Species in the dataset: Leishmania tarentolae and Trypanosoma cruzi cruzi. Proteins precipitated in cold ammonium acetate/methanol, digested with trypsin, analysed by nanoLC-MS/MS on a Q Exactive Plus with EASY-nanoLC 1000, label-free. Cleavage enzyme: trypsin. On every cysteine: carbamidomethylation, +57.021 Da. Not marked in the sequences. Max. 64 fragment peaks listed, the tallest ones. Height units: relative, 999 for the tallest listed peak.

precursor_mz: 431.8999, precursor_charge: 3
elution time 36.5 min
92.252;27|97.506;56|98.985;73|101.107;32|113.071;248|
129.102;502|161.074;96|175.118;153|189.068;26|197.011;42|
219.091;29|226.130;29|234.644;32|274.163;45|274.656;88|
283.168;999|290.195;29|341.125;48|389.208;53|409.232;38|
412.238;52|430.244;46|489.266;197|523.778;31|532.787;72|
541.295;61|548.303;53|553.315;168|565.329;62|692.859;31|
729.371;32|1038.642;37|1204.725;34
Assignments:
101.107  immonium K
161.074  a2
175.118  y1
189.068  b2
226.130  y3-NH3++
234.644  y3++
274.656  y4-NH3++
283.168  y4++
389.208  y6++
412.238  b4-H2O
430.244  b4
489.266  y8++
548.303  y4-NH3
553.315  y9++
565.329  y4
Match: GMKLSPDPHRR
Probability: 99%
Molecular formula: C54H92N20O15S | Theoretical neutral mass: 1292.6772 Da | Matched intensity: 59% | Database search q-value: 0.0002 | Order taken from the database: G1-M2, P6-D7, H9-R10